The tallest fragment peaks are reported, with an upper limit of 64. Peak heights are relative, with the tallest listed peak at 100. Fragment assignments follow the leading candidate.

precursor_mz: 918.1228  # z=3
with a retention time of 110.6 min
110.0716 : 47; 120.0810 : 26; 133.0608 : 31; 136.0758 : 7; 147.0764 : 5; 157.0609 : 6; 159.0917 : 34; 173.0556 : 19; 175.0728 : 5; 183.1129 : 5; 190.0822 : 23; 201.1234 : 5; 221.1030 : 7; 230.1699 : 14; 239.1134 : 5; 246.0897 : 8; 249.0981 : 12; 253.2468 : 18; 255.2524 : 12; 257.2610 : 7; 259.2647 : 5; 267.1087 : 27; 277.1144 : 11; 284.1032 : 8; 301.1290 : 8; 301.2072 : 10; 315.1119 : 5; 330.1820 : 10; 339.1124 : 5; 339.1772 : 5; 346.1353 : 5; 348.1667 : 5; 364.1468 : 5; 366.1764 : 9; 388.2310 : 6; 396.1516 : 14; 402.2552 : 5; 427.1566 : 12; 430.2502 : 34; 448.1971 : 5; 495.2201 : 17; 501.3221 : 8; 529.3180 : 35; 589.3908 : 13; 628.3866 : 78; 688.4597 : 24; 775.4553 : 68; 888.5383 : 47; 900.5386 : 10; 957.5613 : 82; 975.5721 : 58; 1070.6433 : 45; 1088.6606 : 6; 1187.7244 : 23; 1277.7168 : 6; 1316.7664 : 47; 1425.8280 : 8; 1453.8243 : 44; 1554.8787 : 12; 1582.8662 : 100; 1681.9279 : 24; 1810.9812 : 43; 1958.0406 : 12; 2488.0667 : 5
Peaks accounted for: y1 +N (133.0608); y2 +G (190.0822); y3 +S (277.1144); y4 +S (364.1468); b1 +(+229.16)-A (301.2072); b2 +E (430.2502); b3 +V (529.3180); b4 +V (628.3866); b5 +F (775.4553); b6 +L (888.5383); b7 +S (975.5721); b8 +I (1088.6606); b9 +V (1187.7244); b10 +E (1316.7664); b11 +H (1453.8243); b12 +E (1582.8662); b13 +V (1681.9279); b14 +E (1810.9812); b15 +F (1958.0406); y2-NH3 (173.0556); y4-H2O (346.1353); b7-H2O (957.5613); b8-H2O (1070.6433); a2 (402.2552); a3 (501.3221); a11 (1425.8280); a12 (1554.8787); internal SS-CO (147.0764); internal SS-H2O (157.0609); internal SS (175.0728); internal LS-H2O (183.1129); internal LS (201.1234); internal EH-CO (239.1134); internal NM (246.0897); internal EH-H2O (249.0981); internal EH (267.1087); internal WN (301.1290); internal VEH-H2O (348.1667); internal VEH (366.1764); internal EHE (396.1516); internal FWN (448.1971); internal VEHE (495.2201); imm. H (110.0716); imm. F (120.0810); imm. W (159.0917); whole tag (230.1699)
Best match: (+229.16)-AEVVFLSIVEHEVEFWNMSSGN, 99%
Calculated monoisotopic mass: 2751.3417 Da | Error: +1.8 ppm | Explained intensity: 87% | Bond coverage: 19 of 21 | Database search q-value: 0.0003 | Protein match: aminopyrimidine aminohydrolase (KIW84_040874, A0A9D4X6M2) | Position in protein: 203-224 | Organism: Pisum sativum | Order taken from the database: W16-M18

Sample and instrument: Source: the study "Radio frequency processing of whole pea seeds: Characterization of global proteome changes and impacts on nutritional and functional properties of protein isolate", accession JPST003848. Sample species: Lathyrus oleraceus subsp. oleraceus. Conditions of this sample: material: seed protein isolate. Digested with trypsin. The data come from Q Exactive.